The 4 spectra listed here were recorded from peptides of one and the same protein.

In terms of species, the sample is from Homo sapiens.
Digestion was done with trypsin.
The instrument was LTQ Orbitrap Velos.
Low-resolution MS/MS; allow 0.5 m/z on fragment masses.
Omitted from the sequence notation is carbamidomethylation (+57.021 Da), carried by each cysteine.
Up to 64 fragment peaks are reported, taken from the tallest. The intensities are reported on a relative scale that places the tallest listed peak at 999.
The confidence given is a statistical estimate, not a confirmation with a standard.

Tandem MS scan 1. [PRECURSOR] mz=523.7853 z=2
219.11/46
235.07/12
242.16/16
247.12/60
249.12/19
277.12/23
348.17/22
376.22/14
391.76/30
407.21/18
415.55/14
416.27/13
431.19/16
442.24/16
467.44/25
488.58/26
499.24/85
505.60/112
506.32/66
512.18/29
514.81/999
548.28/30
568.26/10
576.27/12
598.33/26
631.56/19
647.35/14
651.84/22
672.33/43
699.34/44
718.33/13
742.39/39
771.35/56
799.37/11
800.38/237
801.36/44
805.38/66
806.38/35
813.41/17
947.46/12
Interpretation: VFTTVGSAEK(+8.01) 99%
Labelled peaks:
442.24,y4
499.24,y5
598.33,y6
699.34,y7
800.38,y8
247.12,b2
348.17,b3
548.28,b5
391.76,y8-H2O++
219.11,a2
514.81,precursor-H2O++
801.36,y8 M+1

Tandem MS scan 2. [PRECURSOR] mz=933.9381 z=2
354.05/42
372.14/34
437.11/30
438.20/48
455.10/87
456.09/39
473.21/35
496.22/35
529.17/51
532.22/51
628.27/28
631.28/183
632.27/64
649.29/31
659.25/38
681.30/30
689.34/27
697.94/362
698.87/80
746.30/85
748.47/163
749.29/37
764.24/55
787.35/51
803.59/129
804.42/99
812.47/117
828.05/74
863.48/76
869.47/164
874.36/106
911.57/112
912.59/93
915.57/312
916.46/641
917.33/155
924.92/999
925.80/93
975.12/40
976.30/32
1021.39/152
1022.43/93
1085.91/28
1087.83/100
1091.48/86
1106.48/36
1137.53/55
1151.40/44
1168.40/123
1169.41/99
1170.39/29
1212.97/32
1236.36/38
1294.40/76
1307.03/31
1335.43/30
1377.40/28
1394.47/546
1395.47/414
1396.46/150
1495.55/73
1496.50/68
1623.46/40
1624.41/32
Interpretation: ENQTPEFFQDVCKPK 99%
Labelled peaks:
532.22,y4
631.28,y5
746.30,y6
874.36,y7
1021.39,y8
1168.40,y9
649.29,y10++
1394.47,y11
697.94,y11++
748.47,y12++
869.47,y14++
473.21,b4
1236.36,b10
1335.43,b11
1151.40,y9-NH3
354.05,b3-H2O
455.10,b4-H2O
681.30,b6-H2O
812.47,y13++ or b13++
924.92,precursor-H2O++
632.27,y5 M+1
1022.43,y8 M+1
1169.41,y9 M+1
1395.47,y11 M+1

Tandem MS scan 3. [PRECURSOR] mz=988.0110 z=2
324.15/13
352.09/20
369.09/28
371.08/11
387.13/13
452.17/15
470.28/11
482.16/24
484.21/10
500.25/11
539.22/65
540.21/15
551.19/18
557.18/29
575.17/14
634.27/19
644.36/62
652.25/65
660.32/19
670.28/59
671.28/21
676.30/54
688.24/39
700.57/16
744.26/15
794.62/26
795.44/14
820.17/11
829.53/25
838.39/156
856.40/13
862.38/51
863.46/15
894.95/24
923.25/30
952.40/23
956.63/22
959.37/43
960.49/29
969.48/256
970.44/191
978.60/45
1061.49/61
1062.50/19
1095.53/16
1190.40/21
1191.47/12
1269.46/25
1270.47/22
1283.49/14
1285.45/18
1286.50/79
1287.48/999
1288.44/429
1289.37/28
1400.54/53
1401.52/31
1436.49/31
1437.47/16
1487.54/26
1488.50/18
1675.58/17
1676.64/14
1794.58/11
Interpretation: WLSTSIPEAQWHSSLAR(+6.02) 99%
Labelled peaks:
452.17,y4
539.22,y5
676.30,y6
862.38,y7
1061.49,y9
1190.40,y10
1287.48,y11
644.36,y11++
1400.54,y12
1487.54,y13
838.39,y15++
894.95,y16++
387.13,b3
575.17,b5
688.24,b6
1436.49,b12
1269.46,y11-H2O
369.09,b3-H2O
557.18,b5-H2O
670.28,b6-H2O
540.21,y5 M+1
671.28,b6-H2O M+1
863.46,y7 M+1
1062.50,y9 M+1
1191.47,y10 M+1
1288.44,y11 M+1
1401.52,y12 M+1
1437.47,b12 M+1
1488.50,y13 M+1

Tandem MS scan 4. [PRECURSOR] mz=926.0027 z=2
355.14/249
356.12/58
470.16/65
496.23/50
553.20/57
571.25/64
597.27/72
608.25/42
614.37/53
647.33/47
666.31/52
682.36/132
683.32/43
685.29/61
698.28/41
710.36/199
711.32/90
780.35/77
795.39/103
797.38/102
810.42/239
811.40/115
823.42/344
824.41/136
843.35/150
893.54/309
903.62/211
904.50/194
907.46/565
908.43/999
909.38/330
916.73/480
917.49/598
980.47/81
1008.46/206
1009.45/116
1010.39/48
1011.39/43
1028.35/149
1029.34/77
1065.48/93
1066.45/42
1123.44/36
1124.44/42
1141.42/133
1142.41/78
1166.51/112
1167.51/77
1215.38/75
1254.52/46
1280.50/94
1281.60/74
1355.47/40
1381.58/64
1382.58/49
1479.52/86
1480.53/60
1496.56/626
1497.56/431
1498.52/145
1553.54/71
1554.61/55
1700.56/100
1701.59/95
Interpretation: R(+6.02)VYATILNAGTNTDGFK(+4.03) 99%
Labelled peaks:
355.14,y3
470.16,y4
685.29,y6
843.35,y8
1028.35,y10
1141.42,y11
1254.52,y12
1355.47,y13
496.23,b4
597.27,b5
710.36,b6
823.42,b7
1008.46,b9
1065.48,b10
1166.51,b11
1280.50,b12
1381.58,b13
1496.56,b14
1553.54,b15
553.20,y5-H2O
1123.44,y11-H2O
1124.44,y11-NH3
682.36,a6
980.47,a9
795.39,a7 or y15++
916.73,precursor-H2O++
356.12,y3 M+1
711.32,b6 M+1
824.41,b7 M+1
1009.45,b9 M+1
1029.34,y10 M+1
1066.45,b10 M+1
1142.41,y11 M+1
1167.51,b11 M+1
1281.60,b12 M+1
1382.58,b13 M+1
1497.56,b14 M+1
1554.61,b15 M+1

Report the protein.
Fatty acid synthase (FASN, P49327).